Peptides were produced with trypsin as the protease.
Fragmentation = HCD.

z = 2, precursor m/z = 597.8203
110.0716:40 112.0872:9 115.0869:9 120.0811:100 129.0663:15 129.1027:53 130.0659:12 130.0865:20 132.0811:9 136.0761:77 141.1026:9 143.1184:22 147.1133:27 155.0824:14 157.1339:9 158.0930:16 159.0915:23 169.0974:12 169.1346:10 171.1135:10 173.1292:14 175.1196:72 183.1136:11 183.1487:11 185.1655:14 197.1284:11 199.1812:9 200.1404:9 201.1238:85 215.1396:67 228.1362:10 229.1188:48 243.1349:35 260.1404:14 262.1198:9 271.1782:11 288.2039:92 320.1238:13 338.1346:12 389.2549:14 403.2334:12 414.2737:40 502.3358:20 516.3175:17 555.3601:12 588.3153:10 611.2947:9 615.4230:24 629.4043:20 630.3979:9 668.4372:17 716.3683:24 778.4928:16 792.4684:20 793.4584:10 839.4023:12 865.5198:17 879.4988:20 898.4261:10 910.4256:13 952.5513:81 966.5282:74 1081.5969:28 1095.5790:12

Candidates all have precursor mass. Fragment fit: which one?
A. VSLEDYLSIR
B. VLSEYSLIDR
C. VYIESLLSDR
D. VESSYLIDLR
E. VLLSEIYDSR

Result: D, VESSYLIDLR. The b and y ions that match come to 3 for A, 4 for B, 2 for C, 10 for D and 2 for E.

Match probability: 0.99
Fragment matches: 112.0872 [imm. R-NH3], 136.0761 [imm. Y], 158.0930 [y1-NH3], 175.1196 [y1], 201.1238 [a2], 229.1188 [b2], 271.1782 [y2-NH3], 288.2039 [y2], 320.1238 [int. SSY-H2O], 338.1346 [int. SSY], 403.2334 [y3], 516.3175 [y4], 629.4043 [y5], 792.4684 [y6], 879.4988 [y7], 966.5282 [y8], 1095.5790 [y9]